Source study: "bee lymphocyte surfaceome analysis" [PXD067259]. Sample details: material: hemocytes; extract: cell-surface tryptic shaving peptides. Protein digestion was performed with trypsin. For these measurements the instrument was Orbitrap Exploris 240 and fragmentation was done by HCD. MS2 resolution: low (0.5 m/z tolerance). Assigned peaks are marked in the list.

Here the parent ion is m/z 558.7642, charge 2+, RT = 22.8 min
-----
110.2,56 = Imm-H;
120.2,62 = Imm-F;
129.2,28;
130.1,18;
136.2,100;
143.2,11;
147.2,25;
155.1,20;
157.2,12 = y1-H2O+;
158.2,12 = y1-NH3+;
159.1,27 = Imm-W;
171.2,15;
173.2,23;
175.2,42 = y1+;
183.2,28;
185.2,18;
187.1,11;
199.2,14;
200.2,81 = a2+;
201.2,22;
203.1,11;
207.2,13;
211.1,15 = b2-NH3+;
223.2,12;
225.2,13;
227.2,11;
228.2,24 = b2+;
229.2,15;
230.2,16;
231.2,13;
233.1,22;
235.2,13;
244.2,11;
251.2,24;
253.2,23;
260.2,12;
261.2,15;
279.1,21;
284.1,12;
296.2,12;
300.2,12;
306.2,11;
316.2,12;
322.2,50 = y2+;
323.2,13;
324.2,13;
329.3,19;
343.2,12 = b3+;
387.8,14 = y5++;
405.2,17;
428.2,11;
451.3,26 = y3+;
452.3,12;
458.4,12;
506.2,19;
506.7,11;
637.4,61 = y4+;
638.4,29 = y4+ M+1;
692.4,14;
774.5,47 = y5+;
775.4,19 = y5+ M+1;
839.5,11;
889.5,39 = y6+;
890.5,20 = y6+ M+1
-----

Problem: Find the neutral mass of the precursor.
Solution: From (m/z − 1.00728) × 2 we get 1115.514 Da.

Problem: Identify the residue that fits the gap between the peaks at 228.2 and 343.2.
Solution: A difference of 115.0 is observed; it matches aspartate (D), residue mass 115.0.

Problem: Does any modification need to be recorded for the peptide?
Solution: No, there is none to report.

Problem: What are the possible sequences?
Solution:
- NLDHWEFR (prob. 0.99)

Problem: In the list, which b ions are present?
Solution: b2 and b3.

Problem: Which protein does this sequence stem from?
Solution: Cytochrome c oxidase subunit 5A, mitochondrial (408837, A0A7M7R4R1), residues 54 to 61.